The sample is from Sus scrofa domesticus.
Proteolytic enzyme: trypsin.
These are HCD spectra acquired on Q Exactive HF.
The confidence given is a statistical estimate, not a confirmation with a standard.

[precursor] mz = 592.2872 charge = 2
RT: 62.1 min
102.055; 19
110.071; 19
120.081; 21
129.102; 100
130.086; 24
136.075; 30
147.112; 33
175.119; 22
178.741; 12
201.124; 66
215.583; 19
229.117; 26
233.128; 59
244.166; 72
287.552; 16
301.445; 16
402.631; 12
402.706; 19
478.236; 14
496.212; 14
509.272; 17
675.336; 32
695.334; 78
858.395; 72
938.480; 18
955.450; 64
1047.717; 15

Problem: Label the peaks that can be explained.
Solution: 147.11 [y1+], 509.27 [y4+], 695.33 [y6+], 858.40 [y7+], 955.45 [y8+], 229.12 [b2+], 129.10 [y1-H2O+], 130.09 [y1-NH3+], 201.12 [a2+], 102.06 [imm. E], 120.08 [imm. F], 136.08 [imm. Y]

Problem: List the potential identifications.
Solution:
1) VEPYGETFNK (confidence 0.99)

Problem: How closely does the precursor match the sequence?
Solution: The computed m/z is 592.2851; the error is therefore +3.5 ppm.

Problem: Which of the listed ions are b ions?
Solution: b2.